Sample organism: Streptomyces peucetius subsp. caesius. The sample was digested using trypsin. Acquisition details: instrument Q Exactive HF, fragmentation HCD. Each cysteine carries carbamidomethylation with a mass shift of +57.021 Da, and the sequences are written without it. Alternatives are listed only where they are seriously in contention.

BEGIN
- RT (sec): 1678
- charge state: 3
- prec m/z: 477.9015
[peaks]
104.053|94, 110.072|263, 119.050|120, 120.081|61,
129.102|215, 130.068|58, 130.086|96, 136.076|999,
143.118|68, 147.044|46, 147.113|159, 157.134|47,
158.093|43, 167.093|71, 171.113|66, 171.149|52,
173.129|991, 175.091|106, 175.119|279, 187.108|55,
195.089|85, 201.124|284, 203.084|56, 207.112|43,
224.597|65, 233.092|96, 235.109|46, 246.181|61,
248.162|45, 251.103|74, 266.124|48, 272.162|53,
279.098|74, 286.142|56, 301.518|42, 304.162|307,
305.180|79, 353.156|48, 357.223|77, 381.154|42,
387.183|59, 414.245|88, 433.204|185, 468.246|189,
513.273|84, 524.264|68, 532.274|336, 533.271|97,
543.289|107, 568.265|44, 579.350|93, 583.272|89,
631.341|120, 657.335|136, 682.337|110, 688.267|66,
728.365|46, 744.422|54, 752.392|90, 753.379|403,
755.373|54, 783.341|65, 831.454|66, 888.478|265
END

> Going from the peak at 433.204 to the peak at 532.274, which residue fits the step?
The spacing of 99.070 matches valine (V), whose residue mass is 99.068.

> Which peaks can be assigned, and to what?
| m/z | ion |
|---|---|
| 175.119 | y1 +R |
| 304.162 | y2 +E |
| 433.204 | y3 +E |
| 532.274 | y4 +V |
| 631.341 | y5 +V |
| 744.422 | y6 +L |
| 831.454 | y7 +S |
| 888.478 | y8 +G |
| 513.273 | y9^2 +H |
| 279.098 | b2 +YD |
| 688.267 | b7 |
| 158.093 | y1-NH3 |
| 533.271 | y10-NH3^2 |
| 783.341 | b8-H2O |
| 251.103 | a2 |
| 266.124 | int(AGH) |
| 381.154 | int(DAGH) |
| 110.072 | immonium H |
| 136.076 | immonium Y |

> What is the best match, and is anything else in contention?
* YDAGHGSLVVEER	99%

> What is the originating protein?
Prolyl oligopeptidase family serine peptidase (OGH68_19880, A0ABY6I915), residues 573 to 585.

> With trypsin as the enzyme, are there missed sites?
None were missed.